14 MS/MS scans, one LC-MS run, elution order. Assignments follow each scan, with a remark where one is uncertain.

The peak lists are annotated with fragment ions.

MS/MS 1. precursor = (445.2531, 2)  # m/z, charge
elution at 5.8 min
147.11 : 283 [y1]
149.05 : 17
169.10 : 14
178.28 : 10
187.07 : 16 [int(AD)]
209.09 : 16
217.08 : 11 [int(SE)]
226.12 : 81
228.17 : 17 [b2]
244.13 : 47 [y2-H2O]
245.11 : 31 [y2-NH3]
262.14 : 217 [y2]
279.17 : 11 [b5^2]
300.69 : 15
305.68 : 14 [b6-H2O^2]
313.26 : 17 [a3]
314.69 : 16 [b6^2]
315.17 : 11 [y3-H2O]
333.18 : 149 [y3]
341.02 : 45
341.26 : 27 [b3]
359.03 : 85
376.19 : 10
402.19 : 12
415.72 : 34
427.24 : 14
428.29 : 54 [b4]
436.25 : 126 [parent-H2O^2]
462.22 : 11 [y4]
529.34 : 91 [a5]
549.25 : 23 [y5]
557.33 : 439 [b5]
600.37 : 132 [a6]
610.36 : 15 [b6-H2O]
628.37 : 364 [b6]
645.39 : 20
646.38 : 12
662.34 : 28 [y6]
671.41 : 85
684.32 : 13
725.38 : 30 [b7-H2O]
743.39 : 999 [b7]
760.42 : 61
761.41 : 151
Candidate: GK(+42.05)ISEADK (toss-up, 45%) / GK(+42.05)LSEADK (toss-up, 45%)
Mass alone cannot separate the I and L versions.

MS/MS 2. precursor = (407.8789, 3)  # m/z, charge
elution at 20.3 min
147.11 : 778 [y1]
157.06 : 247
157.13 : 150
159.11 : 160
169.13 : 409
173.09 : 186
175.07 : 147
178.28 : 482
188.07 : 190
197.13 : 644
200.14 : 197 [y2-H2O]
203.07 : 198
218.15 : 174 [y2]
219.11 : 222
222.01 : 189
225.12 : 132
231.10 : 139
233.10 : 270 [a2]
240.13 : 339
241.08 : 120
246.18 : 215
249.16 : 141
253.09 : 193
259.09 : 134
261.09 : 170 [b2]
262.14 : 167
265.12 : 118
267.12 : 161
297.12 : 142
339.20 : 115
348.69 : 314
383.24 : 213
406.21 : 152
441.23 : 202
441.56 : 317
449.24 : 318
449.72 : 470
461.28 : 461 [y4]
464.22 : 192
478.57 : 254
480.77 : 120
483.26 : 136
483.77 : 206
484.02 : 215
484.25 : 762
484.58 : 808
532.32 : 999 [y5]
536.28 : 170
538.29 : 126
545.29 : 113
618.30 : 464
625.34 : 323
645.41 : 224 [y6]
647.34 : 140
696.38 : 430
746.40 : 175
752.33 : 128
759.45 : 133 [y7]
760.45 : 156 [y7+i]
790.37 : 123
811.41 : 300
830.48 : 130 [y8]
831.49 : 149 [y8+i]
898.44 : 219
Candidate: MEEANLASRAK isolated at M+2 (near certain, 99%)

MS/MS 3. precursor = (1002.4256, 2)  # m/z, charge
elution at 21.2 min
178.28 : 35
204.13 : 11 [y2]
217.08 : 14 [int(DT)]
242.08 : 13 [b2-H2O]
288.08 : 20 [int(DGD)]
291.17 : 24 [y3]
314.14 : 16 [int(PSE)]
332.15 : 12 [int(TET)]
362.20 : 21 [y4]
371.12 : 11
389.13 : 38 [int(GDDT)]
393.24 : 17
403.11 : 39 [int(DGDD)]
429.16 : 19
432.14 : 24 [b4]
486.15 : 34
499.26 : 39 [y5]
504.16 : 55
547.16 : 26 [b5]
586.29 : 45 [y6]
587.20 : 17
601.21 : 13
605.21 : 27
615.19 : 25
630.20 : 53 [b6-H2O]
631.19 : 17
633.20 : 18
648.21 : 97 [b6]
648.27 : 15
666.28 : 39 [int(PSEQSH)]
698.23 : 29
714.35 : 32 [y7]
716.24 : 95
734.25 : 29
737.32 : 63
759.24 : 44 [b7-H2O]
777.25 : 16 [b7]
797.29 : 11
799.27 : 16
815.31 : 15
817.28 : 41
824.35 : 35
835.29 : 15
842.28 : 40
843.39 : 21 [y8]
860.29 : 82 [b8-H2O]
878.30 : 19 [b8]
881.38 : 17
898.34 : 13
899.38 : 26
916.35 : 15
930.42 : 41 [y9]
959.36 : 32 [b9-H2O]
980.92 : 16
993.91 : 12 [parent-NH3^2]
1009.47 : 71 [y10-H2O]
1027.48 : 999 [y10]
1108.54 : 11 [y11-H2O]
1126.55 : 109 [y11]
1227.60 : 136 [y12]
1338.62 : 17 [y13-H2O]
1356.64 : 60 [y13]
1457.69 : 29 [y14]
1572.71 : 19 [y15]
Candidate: (+43.01)-TDGDDTETVPSEQSHASGK (very likely, 85%)

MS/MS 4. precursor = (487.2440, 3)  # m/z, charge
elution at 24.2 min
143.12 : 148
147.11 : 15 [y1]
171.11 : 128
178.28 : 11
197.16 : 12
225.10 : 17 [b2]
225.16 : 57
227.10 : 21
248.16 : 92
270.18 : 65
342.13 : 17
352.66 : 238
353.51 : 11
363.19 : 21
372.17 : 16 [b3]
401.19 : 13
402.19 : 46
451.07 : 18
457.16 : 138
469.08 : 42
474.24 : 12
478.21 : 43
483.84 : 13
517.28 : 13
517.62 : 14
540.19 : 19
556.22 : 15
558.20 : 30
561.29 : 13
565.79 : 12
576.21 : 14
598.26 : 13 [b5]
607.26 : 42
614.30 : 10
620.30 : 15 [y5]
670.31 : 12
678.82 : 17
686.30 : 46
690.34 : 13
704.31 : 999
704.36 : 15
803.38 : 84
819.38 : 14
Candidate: SHFPELQDDSRK isolated at M+1 (long shot, 30%)

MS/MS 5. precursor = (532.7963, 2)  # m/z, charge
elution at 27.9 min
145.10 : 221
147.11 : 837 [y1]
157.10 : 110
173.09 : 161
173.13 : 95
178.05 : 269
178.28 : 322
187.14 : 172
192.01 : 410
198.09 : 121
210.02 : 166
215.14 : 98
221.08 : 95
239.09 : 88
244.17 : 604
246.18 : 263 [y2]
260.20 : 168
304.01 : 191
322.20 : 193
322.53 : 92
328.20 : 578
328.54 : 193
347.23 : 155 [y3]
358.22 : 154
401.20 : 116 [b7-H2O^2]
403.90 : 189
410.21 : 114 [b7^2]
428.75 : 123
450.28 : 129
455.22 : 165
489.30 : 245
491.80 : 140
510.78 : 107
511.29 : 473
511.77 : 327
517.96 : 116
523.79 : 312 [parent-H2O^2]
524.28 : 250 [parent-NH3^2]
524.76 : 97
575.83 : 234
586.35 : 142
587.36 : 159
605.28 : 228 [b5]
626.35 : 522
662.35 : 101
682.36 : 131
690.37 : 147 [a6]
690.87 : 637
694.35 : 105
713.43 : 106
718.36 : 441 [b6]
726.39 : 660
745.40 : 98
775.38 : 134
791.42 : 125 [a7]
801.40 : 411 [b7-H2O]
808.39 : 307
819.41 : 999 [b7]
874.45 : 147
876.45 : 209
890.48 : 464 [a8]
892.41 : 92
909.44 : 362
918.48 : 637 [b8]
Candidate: (+43.01)-GANRYLTVK (toss-up, 45%)

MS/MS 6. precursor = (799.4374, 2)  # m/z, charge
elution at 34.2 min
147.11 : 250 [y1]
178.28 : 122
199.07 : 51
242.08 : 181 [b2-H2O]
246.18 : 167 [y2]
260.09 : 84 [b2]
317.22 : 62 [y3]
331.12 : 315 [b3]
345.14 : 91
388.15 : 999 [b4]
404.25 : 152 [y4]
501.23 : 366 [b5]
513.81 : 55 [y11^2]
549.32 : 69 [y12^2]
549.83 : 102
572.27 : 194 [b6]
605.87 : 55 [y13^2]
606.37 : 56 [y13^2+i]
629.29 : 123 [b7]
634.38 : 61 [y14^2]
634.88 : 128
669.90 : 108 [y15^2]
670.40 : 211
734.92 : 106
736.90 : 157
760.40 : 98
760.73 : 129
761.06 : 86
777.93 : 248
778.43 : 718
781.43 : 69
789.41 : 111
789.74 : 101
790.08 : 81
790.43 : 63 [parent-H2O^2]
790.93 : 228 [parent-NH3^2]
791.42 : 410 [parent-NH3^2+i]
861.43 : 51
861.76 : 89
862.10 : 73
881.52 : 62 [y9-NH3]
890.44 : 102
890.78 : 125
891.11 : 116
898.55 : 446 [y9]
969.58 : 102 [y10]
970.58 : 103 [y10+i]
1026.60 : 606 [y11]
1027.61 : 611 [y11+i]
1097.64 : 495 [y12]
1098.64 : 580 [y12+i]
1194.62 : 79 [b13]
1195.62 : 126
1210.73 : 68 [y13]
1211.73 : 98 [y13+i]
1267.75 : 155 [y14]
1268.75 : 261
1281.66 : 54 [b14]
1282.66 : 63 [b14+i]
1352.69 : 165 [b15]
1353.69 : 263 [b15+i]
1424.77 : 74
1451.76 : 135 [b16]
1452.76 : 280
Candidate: (+43.01)-SEAGLAGAPARAVSAVK (very likely, 90%)

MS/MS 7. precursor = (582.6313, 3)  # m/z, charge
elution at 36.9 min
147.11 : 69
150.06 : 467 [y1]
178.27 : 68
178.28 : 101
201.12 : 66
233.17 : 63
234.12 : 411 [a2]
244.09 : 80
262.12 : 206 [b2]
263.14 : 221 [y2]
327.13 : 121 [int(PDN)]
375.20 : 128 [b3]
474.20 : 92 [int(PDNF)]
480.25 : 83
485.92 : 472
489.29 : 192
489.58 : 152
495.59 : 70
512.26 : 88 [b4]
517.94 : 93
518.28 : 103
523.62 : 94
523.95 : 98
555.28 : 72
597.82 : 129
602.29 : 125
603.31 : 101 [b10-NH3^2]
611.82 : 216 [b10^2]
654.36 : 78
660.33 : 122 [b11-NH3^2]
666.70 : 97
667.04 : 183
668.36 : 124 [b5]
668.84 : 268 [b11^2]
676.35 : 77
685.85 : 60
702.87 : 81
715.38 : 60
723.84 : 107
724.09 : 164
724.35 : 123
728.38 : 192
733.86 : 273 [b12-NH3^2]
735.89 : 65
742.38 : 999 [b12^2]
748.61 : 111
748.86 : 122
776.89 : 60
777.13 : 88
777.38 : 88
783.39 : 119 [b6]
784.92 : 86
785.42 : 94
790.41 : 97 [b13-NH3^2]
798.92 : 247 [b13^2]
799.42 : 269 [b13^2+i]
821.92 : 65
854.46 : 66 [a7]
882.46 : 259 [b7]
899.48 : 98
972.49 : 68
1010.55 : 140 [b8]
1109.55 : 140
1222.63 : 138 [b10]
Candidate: NFIHRDVKPDNFLM (near certain, 99%)

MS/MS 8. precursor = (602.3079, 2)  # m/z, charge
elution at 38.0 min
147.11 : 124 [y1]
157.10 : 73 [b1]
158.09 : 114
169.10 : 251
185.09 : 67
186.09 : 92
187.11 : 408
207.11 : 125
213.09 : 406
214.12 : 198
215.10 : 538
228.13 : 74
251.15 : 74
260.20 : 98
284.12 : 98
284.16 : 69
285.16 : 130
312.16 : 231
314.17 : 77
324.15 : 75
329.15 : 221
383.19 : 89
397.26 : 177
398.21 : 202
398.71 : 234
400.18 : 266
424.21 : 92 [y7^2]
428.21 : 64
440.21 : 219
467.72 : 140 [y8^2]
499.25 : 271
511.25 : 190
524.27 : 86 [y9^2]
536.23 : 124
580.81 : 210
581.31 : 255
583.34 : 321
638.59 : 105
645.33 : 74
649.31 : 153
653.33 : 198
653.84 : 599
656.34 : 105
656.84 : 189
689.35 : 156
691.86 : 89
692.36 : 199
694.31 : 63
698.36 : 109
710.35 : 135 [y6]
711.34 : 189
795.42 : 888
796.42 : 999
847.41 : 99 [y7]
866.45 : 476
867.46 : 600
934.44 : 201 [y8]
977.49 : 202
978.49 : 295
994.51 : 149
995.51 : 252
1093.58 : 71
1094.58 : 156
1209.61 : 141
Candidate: (+43.01)-LLSHFQSSNK (toss-up, 40%)

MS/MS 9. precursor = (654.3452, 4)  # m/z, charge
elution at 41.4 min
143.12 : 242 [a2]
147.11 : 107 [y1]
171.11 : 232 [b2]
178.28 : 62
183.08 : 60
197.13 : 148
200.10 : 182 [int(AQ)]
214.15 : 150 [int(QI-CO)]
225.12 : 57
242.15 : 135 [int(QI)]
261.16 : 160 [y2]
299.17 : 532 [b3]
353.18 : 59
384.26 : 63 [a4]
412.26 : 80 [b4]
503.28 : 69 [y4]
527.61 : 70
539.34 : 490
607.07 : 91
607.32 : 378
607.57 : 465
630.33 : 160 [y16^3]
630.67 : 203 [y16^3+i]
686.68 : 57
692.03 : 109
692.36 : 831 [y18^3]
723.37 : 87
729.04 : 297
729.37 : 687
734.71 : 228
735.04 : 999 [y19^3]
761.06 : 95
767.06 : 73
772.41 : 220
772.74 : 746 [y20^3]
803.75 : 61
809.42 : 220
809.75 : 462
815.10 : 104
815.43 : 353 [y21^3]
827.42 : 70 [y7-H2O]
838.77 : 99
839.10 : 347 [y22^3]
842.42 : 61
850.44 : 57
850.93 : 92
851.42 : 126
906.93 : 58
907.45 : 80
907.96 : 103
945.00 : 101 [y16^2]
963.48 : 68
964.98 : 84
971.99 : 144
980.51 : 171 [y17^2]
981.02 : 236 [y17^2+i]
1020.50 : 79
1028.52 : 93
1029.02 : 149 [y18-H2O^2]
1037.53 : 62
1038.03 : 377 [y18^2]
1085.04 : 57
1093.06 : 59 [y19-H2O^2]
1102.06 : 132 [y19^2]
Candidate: VAQIQN(+0.98)AGLGEFRIRDLNDEINK (likely, 80%)

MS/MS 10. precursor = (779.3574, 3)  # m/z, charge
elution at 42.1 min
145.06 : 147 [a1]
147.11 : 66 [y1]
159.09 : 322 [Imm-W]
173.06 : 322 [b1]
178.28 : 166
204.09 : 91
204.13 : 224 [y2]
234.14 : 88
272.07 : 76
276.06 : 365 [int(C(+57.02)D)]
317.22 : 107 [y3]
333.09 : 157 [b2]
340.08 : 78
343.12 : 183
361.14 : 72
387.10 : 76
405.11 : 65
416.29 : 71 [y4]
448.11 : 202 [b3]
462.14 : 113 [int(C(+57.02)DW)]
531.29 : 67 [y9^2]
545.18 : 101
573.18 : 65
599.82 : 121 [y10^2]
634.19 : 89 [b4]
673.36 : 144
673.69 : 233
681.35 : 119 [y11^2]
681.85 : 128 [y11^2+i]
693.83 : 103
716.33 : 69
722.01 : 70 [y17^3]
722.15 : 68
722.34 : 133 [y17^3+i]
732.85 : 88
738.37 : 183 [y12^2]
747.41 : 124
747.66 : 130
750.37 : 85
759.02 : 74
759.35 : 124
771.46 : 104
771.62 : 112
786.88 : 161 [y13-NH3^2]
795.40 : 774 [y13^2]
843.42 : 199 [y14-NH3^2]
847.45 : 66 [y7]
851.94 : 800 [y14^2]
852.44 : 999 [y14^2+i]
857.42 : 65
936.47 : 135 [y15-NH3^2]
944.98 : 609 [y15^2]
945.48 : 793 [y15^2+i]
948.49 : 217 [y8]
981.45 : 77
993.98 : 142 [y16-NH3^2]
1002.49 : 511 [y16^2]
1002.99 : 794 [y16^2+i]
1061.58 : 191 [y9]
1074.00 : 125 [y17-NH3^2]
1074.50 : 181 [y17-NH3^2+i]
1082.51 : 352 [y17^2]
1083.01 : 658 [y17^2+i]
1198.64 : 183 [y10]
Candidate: (+43.01)-EC(+57.02)DWLNNYHLTC(+57.02)RDVIGK (very likely, 90%)

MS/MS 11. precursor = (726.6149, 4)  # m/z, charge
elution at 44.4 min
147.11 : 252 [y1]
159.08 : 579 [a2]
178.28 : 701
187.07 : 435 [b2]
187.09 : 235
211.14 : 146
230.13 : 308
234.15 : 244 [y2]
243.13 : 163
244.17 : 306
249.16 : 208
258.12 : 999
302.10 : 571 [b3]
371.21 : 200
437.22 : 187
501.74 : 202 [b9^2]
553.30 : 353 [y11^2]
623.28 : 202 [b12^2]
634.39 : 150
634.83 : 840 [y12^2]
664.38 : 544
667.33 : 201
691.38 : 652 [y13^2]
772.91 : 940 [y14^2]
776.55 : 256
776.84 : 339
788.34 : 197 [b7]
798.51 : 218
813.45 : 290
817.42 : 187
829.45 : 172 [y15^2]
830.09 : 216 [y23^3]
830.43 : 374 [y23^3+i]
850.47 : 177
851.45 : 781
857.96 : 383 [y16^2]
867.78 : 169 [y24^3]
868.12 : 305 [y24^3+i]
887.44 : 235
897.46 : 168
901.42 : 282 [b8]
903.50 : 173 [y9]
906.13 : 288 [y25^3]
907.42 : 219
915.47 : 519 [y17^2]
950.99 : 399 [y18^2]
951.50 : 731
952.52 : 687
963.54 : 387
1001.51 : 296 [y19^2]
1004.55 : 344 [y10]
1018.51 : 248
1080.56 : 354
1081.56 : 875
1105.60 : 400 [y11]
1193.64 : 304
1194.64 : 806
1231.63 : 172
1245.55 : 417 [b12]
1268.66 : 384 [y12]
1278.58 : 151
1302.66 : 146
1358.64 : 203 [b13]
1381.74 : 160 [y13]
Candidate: DADLGRC(+57.02)LTADGLYLYTTNSVGRGVSK isolated at M+1 (near certain, 99%)

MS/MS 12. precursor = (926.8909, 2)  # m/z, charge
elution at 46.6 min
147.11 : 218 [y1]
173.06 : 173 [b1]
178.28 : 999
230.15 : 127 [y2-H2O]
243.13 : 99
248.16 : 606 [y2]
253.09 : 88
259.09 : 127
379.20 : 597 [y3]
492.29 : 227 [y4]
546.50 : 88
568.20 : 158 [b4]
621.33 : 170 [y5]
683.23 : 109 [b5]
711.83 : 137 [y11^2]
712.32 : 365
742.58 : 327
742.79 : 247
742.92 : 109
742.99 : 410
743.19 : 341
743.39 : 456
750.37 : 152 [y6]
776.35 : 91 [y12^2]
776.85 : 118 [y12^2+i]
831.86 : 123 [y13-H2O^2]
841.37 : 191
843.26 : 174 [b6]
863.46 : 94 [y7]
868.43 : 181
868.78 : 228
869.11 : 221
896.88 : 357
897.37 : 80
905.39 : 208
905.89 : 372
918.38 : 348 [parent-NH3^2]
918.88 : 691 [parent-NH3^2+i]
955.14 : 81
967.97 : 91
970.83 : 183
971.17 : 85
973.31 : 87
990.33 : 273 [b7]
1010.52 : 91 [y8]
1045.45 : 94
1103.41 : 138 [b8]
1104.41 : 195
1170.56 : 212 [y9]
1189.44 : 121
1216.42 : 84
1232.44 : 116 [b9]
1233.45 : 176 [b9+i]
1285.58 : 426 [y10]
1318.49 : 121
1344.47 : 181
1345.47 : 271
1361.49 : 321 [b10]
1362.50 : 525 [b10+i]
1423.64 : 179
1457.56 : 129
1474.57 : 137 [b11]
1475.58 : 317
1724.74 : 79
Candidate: (+43.01)-EEEHDC(+57.02)FLEEIMTK (likely, 75%)

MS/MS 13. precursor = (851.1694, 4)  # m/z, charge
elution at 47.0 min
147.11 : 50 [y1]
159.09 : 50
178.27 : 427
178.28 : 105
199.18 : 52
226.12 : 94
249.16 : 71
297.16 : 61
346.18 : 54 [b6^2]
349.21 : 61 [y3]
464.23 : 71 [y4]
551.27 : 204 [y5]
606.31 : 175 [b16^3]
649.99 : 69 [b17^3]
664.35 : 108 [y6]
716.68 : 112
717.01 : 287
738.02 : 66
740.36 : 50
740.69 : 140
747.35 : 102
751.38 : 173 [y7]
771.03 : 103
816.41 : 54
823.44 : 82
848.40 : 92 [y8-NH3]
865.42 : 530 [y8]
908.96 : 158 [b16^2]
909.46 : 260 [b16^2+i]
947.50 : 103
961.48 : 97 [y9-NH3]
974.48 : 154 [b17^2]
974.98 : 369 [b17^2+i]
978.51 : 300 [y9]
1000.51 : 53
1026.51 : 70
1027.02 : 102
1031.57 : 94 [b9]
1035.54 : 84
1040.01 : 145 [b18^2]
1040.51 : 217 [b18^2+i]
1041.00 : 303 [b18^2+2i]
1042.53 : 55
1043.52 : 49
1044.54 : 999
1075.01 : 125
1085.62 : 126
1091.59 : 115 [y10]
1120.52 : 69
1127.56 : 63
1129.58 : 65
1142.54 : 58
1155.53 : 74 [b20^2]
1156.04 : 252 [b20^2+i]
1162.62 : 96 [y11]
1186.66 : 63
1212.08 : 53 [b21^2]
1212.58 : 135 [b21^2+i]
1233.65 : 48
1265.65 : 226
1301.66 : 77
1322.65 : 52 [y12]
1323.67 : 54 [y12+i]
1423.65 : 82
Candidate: TQRPAHILNPHHLEGDMMC(+57.02)ALLNSISDTTK isolated at M+1 (near certain, 99%)

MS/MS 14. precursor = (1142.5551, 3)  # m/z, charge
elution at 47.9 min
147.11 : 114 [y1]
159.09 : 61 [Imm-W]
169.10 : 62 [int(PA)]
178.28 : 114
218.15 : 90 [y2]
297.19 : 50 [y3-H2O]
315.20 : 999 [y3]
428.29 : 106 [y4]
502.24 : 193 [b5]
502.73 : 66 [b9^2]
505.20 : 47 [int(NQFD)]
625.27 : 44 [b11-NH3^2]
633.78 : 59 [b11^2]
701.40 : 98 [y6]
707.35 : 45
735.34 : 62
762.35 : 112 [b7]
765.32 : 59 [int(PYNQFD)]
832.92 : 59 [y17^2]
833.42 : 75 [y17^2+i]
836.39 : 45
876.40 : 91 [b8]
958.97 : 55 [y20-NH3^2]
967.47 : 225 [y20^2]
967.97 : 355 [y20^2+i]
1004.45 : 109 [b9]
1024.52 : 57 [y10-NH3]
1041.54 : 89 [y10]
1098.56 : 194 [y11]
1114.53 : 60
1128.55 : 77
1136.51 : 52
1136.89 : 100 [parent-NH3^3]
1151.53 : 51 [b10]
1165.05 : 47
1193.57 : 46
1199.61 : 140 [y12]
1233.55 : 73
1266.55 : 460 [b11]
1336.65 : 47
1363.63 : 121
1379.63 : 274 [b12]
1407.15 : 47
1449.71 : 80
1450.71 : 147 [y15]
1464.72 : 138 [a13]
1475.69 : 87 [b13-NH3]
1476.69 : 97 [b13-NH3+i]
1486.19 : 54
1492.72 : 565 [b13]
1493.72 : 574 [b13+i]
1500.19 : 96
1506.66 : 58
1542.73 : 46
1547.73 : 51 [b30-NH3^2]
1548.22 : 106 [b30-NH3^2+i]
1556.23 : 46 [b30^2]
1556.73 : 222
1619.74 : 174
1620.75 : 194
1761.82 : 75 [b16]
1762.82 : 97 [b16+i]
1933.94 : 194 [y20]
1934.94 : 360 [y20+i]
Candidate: (+43.01)-TRGGSPYNQFDIIPGDTLGGHTGPAGDSWLPAK (likely, 70%)

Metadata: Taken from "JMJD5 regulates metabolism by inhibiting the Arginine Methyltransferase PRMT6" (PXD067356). Organisms in this study: Homo sapiens and Mus musculus. Sample conditions: genotype: JMJD5 wild type. Digestion enzyme: trypsin. Spectra were acquired by HCD fragmentation; the instrument was Orbitrap Fusion Lumos.